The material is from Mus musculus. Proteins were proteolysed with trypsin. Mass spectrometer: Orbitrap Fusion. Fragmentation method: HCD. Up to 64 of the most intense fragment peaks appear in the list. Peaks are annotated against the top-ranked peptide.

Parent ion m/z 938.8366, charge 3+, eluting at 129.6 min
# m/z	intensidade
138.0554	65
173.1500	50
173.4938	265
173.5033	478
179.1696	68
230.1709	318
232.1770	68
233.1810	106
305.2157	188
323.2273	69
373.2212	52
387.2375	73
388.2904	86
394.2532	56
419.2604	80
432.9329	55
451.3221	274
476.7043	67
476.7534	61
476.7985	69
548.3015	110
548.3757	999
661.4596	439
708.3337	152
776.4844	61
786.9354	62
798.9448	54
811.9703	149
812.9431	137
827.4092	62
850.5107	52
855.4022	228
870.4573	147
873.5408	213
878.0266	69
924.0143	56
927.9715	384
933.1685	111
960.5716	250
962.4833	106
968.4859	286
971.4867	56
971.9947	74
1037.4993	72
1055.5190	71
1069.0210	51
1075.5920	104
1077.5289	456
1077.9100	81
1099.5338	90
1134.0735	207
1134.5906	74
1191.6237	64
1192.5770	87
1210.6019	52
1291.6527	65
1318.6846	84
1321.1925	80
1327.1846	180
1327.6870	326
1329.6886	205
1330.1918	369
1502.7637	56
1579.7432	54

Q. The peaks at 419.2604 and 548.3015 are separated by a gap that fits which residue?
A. That is a gap of 129.0411, so it matches glutamate (E) (residue mass 129.0426).

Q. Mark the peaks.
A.
ion	m/z
y1 +K[TMTpro]	451.3221
y2 +P	548.3757
y3 +L	661.4596
y4 +D	776.4844
y5 +P	873.5408
y6 +S	960.5716
y7 +D	1075.5920
y9++ +K[TMTpro]D	811.9703
y11++ +SH	924.0143
b1 +[TMTpro]-N	419.2604
b2 +E	548.3015
b3 +C[Carbamidomethyl]	708.3337
b4 +F	855.4022
b5 +L	968.4859
b6 +S	1055.5190
b7 +H	1192.5770
b8++ +K[TMTpro]	812.9431
b9++ +D	870.4573
b10++ +D	927.9715
b11++ +S	971.4867
b13++ +PD	1077.5289
b14++ +L	1134.0735
b6-H2O	1037.4993
b11-H2O++	962.4833
b13-NH3++	1069.0210
a4	827.4092
parent-NH3+++	933.1685
whole tag	305.2157
b11++ M+1	971.9947

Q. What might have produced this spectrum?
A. [TMTpro]-NEC[Carbamidomethyl]FLSHK[TMTpro]DDSPDLPK[TMTpro]
Conf.: 0.99